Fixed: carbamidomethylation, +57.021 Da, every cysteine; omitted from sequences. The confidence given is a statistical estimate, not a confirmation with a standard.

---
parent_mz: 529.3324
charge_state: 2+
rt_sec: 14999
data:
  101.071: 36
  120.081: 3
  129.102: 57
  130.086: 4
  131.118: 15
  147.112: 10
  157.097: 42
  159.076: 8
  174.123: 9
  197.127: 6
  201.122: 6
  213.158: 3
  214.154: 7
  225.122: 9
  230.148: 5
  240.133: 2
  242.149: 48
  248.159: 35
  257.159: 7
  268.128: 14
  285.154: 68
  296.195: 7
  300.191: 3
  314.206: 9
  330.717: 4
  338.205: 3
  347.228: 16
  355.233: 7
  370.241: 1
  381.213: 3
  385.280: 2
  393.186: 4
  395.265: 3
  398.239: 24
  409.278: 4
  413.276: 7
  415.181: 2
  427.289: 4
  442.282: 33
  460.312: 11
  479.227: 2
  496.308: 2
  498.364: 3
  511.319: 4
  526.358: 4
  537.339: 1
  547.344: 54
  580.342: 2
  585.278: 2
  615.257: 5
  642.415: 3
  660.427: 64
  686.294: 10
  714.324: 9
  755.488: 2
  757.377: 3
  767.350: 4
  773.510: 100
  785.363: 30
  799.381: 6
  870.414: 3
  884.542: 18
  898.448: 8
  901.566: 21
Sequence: (+43.01)-LQLLSLVTK
Confidence in the match: 99%
Also possible: nothing close
PTMs: carbamylation on the N-terminus
Elemental formula: C48H88N12O14
Theoretical neutral mass: 1056.6543 Da
Precursor error: -3.8 ppm
Intensity explained: 82%
Cleavages seen: 8 of 8
Protein match: Gasdermin-E (GSDME, O60443)
Location: 31-39
Species: Homo sapiens
Observed mass: 1056.650 Da
Identified fragments: imm Q at 101.071; a1 at 129.102; y1-NH3 at 130.086; y1 at 147.112; b1 at 157.097; int(LS) at 201.122; int(LV) at 213.158; int(QL-CO) at 214.154; y2-H2O at 230.148; int(QL) at 242.149; y2 at 248.159; a2 at 257.159; b2-NH3 at 268.128; b2 at 285.154; int(LLS-H2O) at 296.195; int(SLV) at 300.191; int(LLS) at 314.206; y6++ at 330.717; y3 at 347.228; int(QLL) at 355.233; a3 at 370.241; b3-NH3 at 381.213; b3 at 398.239; int(LSLV) at 413.276; int(LLSL) at 427.289; y8-H2O++ at 442.282; y4 at 460.312; b4 at 511.319; y5 at 547.344; b5-H2O at 580.342; y6-H2O at 642.415; y6 at 660.427; y7 at 773.510; y8-NH3 at 884.542; y8 at 901.566

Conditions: The sample under study is from Homo sapiens. Recorded for this sample: material: cell line; strain: 59M. The protease used was trypsin. The fragments were produced by HCD.